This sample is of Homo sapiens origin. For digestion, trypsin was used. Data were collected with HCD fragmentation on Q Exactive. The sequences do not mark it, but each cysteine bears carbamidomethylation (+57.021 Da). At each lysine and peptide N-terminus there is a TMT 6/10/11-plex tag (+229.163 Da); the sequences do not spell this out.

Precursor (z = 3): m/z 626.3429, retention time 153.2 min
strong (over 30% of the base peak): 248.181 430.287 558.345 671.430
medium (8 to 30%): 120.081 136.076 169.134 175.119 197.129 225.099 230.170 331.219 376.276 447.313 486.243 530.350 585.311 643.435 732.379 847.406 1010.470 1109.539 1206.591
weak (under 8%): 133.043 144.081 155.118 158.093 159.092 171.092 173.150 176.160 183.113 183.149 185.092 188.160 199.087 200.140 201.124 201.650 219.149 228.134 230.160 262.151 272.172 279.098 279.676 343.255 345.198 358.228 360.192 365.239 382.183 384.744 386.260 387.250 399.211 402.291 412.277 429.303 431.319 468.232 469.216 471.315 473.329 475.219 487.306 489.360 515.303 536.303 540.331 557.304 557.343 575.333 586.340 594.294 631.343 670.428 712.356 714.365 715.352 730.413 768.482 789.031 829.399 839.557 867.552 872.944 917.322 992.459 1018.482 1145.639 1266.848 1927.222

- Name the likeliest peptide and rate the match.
  TVQIPVYDFVSHSR, 99%

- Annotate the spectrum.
  imm F = 120.08, imm Y = 136.08, y1-NH3+ = 158.09, int PV-CO = 169.13, y1+ = 175.12, int PV = 197.13, int VQ-CO = 200.14, int SH = 225.10, int VQ = 228.13, whole tag = 230.17, y2+ = 262.15, int YD = 279.10, b1+ = 331.22, int PVY = 360.19, y3-NH3+ = 382.18, y3+ = 399.21, a2+ = 402.29, b2-H2O+ = 412.28, b2+ = 430.29, y4-H2O+ = 468.23, y4-NH3+ = 469.22, int PVYD = 475.22, y4+ = 486.24, a3+ = 530.35, b3-H2O+ = 540.33, b3+ = 558.35, y5+ = 585.31, a4+ = 643.44, b4+ = 671.43, y6-H2O+ = 714.37, y6-NH3+ = 715.35, y6+ = 732.38, b5+ = 768.48, y7-H2O+ = 829.40, a6+ = 839.56, y7+ = 847.41, b6+ = 867.55, y8-H2O+ = 992.46, y8+ = 1010.47, y9+ = 1109.54, b8+ = 1145.64, y10+ = 1206.59

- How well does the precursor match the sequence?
  Against the calculated m/z of 626.3421, the error is +1.2 ppm.

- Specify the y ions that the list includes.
  y1, y2, y3, y4, y5, y6, y7, y8, y9 and y10.

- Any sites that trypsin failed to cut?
  Missed cleavages: none.

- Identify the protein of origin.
  Uridine-cytidine kinase 2 (UCK2, Q9BZX2), residues 106 to 119.